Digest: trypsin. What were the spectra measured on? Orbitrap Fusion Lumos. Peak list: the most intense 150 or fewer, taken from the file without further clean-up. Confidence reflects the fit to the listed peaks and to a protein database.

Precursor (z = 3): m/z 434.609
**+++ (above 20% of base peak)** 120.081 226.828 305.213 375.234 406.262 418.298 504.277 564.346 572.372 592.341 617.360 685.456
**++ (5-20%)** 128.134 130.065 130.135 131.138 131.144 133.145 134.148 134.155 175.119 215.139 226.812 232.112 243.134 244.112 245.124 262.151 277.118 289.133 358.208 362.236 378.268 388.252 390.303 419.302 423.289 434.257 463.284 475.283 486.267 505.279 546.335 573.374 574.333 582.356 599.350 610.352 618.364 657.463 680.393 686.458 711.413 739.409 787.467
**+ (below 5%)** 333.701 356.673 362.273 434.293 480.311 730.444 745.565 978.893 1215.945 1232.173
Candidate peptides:
1. (+304.21)-LPGILELSR - 99%
Calculated mass: 1300.8039 Da | Share of listed intensity explained: 51% | Cleavages seen: 8 of 8 | Observed mass: 1300.805 Da | Order taken from the database: none
Peak labels:
- 128.134: tag reporter
- 130.135: tag reporter
- 131.138: tag reporter
- 131.144: tag reporter
- 133.145: tag reporter
- 134.148: tag reporter
- 134.155: tag reporter
- 175.119: y_1
- 215.139: internal LE-CO
- 243.134: internal LE
- 245.124: y_2-NH3
- 262.151: y_2
- 305.213: tag ion
- 358.208: y_3-NH3
- 375.234: y_3
- 390.303: a_1
- 418.298: b_1
- 419.302: b_1 isotope
- 486.267: y_4-H2O
- 504.277: y_4
- 505.279: y_4 isotope
- 572.372: b_3
- 573.374: b_3 isotope
- 599.350: y_5-H2O
- 617.360: y_5
- 618.364: y_5 isotope
- 657.463: a_4
- 685.456: b_4
- 686.458: b_4 isotope
- 730.444: y_6
- 787.467: y_7